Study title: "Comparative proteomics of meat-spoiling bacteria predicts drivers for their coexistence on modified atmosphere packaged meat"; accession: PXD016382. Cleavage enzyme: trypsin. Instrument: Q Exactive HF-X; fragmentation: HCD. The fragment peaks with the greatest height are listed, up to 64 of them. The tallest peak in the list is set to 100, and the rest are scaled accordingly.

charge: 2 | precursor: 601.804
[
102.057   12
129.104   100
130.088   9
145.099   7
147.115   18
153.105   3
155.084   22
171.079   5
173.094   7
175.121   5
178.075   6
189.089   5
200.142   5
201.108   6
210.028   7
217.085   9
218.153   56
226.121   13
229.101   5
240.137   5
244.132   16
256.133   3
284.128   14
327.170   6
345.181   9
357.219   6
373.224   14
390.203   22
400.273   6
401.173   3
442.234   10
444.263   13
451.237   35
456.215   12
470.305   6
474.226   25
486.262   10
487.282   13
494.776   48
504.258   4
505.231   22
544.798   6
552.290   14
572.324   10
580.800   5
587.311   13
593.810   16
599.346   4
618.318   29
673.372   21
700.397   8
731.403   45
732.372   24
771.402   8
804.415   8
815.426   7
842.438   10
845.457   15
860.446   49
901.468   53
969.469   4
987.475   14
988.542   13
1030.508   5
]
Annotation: 175.121 y1 | 373.224 y3 | 444.263 y4 | 572.324 y5 | 673.372 y6 | 804.415 y7 | 901.468 y8 | 451.237 y8 2+ | 1030.508 y9 | 173.094 b2 | 442.234 y8-H2O 2+ | 155.084 b2-H2O | 284.128 b3-H2O | 145.099 a2 | 102.057 imm E
Candidates, best first:
- ATEPMTQAPTR	99%
PTMs: none | Molecular formula: C49H83N15O18S | Calculated mass: 1201.5761 Da | Share of listed intensity explained: 24% | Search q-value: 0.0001 | From protein: Aspartate--tRNA ligase (aspS, A0AB35G123) | Residues: 562-572 | Protein's organism: Leuconostoc gelidum | Observed mass: 1201.593 Da | Order taken from the database: A1-T2, P9-T10